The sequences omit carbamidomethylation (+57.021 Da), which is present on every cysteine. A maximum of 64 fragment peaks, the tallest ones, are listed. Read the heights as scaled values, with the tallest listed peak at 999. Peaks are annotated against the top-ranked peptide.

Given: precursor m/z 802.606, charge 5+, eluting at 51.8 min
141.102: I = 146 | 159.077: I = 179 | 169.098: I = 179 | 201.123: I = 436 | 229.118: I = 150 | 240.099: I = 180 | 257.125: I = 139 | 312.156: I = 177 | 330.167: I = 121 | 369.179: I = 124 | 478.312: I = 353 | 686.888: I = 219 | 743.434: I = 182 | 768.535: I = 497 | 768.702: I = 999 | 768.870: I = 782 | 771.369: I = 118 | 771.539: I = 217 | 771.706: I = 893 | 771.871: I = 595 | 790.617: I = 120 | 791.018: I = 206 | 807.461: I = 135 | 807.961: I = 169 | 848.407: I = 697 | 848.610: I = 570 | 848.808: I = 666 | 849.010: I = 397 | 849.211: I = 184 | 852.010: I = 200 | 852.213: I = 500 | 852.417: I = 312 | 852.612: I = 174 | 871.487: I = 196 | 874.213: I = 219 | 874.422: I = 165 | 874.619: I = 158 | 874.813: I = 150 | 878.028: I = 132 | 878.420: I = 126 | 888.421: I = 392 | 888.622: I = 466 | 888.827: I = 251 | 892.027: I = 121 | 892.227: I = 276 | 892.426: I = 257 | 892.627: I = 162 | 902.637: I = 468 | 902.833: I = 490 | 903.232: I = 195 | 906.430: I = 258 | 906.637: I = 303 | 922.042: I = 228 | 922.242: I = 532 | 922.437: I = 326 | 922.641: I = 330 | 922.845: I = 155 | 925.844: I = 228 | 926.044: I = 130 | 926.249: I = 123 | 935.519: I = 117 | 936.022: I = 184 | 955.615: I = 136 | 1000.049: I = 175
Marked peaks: y(6) 771.539, y(8) 955.615, y(8)++ 478.312, y(12)++ 686.888, y(13)++ 743.434, y(14)++ 807.461, y(15)++ 871.487, y(16)++ 935.519, b(2) 229.118, b(3) 330.167, b(3)-H2O 312.156, a(2) 201.123, y(14)++ isotope 807.961, y(16)++ isotope 936.022
Hits:
1. DLTVTEAEQQQQQQQQQQQQQLQSSDPSAKKRRL	90%
Mods: none
Elemental formula: C163H274N56O62
Calculated monoisotopic mass: 4008.0009 Da
Explained intensity: 15%
Backbone bonds with an ion: 9 of 33
Organism: Trichoplusia ni
Order not shown by the fragments: D1-L2, V4-Q18, Q23-D26, P27-S28, A29-L34

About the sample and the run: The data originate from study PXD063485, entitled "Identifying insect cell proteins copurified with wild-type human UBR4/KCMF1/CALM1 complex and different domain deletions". Taxonomy: Trichoplusia ni. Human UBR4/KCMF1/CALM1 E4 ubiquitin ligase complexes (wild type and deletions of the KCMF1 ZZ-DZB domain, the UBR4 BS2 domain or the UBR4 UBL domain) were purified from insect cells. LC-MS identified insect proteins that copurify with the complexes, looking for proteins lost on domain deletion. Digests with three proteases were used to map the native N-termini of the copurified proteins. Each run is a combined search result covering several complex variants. Recorded for this sample: strain: High Five cells; material: purified recombinant human UBR4/KCMF1/CALM1 complex with copurified insect proteins; extract: HisTrap affinity and size-exclusion purification. Digestion of the proteins employed Asp-N. Peptides were fragmented with HCD and the spectra were recorded on Orbitrap Exploris 480.